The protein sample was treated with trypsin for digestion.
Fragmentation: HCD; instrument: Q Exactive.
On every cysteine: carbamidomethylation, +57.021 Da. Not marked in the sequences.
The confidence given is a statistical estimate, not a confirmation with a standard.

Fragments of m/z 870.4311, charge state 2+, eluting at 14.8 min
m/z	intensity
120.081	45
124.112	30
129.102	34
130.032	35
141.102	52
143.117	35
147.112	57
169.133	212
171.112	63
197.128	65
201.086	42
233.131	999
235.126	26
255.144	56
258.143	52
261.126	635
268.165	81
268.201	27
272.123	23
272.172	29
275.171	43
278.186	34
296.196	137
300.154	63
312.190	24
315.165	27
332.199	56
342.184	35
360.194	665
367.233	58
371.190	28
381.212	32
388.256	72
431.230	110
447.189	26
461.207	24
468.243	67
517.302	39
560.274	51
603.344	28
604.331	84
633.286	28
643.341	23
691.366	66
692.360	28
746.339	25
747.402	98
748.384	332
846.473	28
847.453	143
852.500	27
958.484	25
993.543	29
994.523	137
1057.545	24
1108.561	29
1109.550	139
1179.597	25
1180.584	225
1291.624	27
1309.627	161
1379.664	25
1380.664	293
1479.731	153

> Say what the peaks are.
y1 = 147.11, y2 = 275.17, y3 = 388.26, y4 = 517.30, y5 = 604.33, y6 = 691.37, y7 = 748.38, y8 = 847.45, y9 = 994.52, y10 = 1109.55, y11 = 1180.58, y12 = 1309.63, y13 = 1380.66, y14 = 1479.73, b2 = 261.13, b3 = 360.19, b4 = 431.23, b5 = 560.27, b7 = 746.34, y1-H2O = 129.10, y2-NH3 = 258.14, y12-H2O = 1291.62, b2-CH4SO = 197.13, b3-CH4SO = 296.20, b3-H2O = 342.18, b4-CH4SO = 367.23, a2 = 233.13, a3 = 332.20, internal VA-CO = 143.12, internal VA = 171.11, internal AE = 201.09, internal AEA = 272.12, internal VAE = 300.15, internal Q[+0.9840]LQ = 371.19, imm F = 120.08

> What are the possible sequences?
  M[+15.9949]IVAEADFVGSSQ[+0.9840]LQK | 99%